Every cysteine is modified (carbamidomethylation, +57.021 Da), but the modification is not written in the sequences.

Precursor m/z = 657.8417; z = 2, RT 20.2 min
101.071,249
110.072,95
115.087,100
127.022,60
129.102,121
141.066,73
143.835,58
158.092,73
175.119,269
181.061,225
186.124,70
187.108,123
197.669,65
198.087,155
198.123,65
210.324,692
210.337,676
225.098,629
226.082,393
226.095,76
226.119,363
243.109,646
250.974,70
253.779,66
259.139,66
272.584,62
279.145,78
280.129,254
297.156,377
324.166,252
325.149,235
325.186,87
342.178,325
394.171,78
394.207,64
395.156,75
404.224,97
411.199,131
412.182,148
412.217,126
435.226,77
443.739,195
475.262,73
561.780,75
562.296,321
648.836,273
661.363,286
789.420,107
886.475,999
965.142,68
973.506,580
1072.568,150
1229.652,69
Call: QNVSPQVSAQTR
Match probability: 99%
Modifications: none
Monoisotopic mass: 1313.6688 Da
Precursor error: +0.1 ppm
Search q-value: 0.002
Precursor neutral mass: 1313.669 Da
Identified fragments:
m/z 101.07: a1
m/z 158.09: y1-NH3
m/z 175.12: y1
m/z 187.11: int(VS)
m/z 198.12: int(PQ-CO)
m/z 225.10: b2-H2O
m/z 226.08: b2-NH3
m/z 226.12: int(PQ)
m/z 243.11: b2
m/z 259.14: y2-NH3
m/z 324.17: b3-H2O
m/z 325.15: b3-NH3
m/z 325.19: int(PQV)
m/z 342.18: b3
m/z 404.22: y3
m/z 411.20: b4-H2O
m/z 412.18: b4-NH3
m/z 412.22: int(VSPQ)
m/z 435.23: y8-NH3 2+
m/z 443.74: y8 2+
m/z 475.26: y4
m/z 562.30: y5
m/z 648.84: prec-H2O 2+
m/z 661.36: y6
m/z 789.42: y7
m/z 886.48: y8
m/z 973.51: y9
m/z 1072.57: y10

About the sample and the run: The sample was prepared from Macrostomum lignano. Sample details: strain: DV1. Proteins were subjected to digestion with trypsin. The fragmentation method was HCD, and the measurements were made on Q Exactive.